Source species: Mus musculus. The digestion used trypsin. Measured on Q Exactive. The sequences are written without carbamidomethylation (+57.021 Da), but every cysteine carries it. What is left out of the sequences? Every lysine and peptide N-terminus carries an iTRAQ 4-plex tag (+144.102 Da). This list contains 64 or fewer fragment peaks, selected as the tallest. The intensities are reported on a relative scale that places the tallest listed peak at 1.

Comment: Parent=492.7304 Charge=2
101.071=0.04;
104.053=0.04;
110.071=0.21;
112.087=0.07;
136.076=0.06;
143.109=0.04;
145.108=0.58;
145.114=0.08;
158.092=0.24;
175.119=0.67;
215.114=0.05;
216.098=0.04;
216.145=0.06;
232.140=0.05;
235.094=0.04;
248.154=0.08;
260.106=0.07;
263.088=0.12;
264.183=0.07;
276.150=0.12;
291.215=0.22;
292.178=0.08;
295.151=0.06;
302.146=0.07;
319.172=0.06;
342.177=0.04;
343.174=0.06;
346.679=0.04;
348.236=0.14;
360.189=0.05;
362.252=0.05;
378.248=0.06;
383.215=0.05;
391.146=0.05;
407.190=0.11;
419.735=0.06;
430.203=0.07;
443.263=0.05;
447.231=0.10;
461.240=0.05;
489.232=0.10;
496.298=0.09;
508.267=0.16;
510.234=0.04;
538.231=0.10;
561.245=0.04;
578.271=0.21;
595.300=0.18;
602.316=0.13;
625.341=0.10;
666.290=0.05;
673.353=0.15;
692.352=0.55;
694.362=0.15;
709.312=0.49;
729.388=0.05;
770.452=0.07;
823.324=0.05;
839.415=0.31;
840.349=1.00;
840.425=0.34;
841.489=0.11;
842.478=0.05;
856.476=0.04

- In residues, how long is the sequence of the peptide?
  7 residues.

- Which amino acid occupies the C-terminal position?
  Arginine (R)

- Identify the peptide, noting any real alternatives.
  - MMMQSGR (99%)

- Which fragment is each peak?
  175.119	y1
145.108	intact tag
709.312	y6
158.092	y1-17
578.271	y5
276.150	b1
407.190	b2
538.231	b3
447.231	y4
248.154	a1
112.087	imm R-17
302.146	y3-17
430.203	y4-17
319.172	y3
391.146	internal-MMQ
666.290	b4
232.140	y2
215.114	y2-17
561.245	y5-17
101.071	imm Q
510.234	a3
104.053	imm M

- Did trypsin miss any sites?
  None present.

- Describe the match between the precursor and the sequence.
  Error in ppm: -1.0 (calculated m/z 492.7309).

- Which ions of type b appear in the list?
  b1, b2, b3 and b4.